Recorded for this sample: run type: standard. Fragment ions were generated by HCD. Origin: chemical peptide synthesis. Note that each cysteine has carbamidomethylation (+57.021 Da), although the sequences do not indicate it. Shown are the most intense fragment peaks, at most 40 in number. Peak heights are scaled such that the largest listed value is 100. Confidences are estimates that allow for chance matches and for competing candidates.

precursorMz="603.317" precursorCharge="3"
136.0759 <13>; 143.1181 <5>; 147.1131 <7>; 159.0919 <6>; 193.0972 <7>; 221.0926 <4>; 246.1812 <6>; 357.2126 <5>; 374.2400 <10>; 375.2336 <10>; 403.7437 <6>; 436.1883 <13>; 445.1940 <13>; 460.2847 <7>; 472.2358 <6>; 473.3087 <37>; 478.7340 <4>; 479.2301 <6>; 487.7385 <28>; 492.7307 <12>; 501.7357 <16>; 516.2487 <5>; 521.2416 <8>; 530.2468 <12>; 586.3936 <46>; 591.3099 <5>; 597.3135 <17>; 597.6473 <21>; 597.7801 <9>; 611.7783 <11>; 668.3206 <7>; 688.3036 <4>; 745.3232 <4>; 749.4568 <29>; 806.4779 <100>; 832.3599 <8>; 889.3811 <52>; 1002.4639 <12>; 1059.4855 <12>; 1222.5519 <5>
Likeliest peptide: WRESEGSGLGYLVQVK (confident, 98%)
Theoretical neutral mass: 1806.9264 Da; Matched intensity: 89%; Backbone bonds with an ion: 12 of 15; Residues the ladder does not order: W1-E3, S4-E5
Labelled peaks:
136.0759 <13> immonium Y; 143.1181 <5> n/a; 147.1131 <7> y1; 159.0919 <6> immonium W; 193.0972 <7> GY-28 internal; 221.0926 <4> GY internal; 246.1812 <6> y2; 357.2126 <5> y3-17; 374.2400 <10> y3; 375.2336 <10> y6^2; 403.7437 <6> y7^2; 436.1883 <13> b8-18^2; 445.1940 <13> b8^2; 460.2847 <7> y8^2; 472.2358 <6> b3; 473.3087 <37> y4; 478.7340 <4> n/a; 479.2301 <6> n/a; 487.7385 <28> n/a; 492.7307 <12> b9-18^2; 501.7357 <16> b9^2; 516.2487 <5> n/a; 521.2416 <8> b10-18^2; 530.2468 <12> b10^2; 586.3936 <46> y5; 591.3099 <5> n/a; 597.3135 <17> p-18^3; 597.6473 <21> p-17^3; 597.7801 <9> n/a; 611.7783 <11> b11^2; 668.3206 <7> b12^2; 688.3036 <4> b5; 745.3232 <4> b6; 749.4568 <29> y6; 806.4779 <100> y7; 832.3599 <8> b7; 889.3811 <52> b8; 1002.4639 <12> b9; 1059.4855 <12> b10; 1222.5519 <5> b11